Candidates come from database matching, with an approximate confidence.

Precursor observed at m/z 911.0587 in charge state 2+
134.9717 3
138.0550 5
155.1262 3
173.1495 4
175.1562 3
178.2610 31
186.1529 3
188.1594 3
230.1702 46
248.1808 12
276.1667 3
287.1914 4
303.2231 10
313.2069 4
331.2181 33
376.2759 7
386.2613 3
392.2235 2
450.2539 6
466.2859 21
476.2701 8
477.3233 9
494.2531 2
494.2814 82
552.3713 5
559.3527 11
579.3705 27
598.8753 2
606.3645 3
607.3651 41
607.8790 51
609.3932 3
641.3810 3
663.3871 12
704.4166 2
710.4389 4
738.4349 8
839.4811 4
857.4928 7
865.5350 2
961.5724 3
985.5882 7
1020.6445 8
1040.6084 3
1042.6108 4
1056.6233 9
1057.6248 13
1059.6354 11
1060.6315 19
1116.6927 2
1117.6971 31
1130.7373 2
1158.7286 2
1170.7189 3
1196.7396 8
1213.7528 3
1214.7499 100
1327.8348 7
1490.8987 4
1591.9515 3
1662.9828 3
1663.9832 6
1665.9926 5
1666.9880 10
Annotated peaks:
* 230.17 = tag ion
* 303.22 = a1
* 331.22 = b1
* 376.28 = y1
* 466.29 = a2
* 476.27 = b2-H2O
* 477.32 = y2
* 494.28 = b2
* 552.37 = int PPK[+229.1629]
* 559.35 = y6++
* 579.37 = a3
* 598.88 = y7-H2O++
* 606.36 = y3
* 607.37 = b3
* 607.88 = y7++
* 609.39 = int PPK[+229.1629]G
* 641.38 = int PK[+229.1629]GE
* 663.39 = y4
* 704.42 = b4
* 738.43 = int PPK[+229.1629]GE
* 839.48 = int PPK[+229.1629]GET
* 1020.64 = y5
* 1117.70 = y6
* 1130.74 = a6
* 1158.73 = b6
* 1196.74 = y7-H2O
* 1214.75 = y7
* 1327.83 = y8
* 1490.90 = y9
Putative peptide: [+229.1629]-TYIPPK[+229.1629]GETK[+229.1629]
Reliability: 99%
Alternative assignments: -
Modifications: a TMT 6/10/11-plex tag on the N-terminus, a TMT 6/10/11-plex tag on K6 and a TMT 6/10/11-plex tag on K10
Chemical formula: C76[13C]12H144N15[15N]3O22
Calculated mass: 1820.1016 Da
Precursor error: +0.7 ppm
Cleavages seen: 9 of 9
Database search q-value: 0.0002
Measured neutral mass: 1820.103 Da
Order not shown by the fragments: none

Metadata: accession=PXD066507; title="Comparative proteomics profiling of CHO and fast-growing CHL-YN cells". Sample from Cricetulus griseus. Sample conditions: tmt channels: CHO-K1-IgG cells, CHL-YN-IgG cells, lung tissue (triplicates); fraction: 12. Digest: trypsin. Measured on Orbitrap Fusion Lumos (HCD).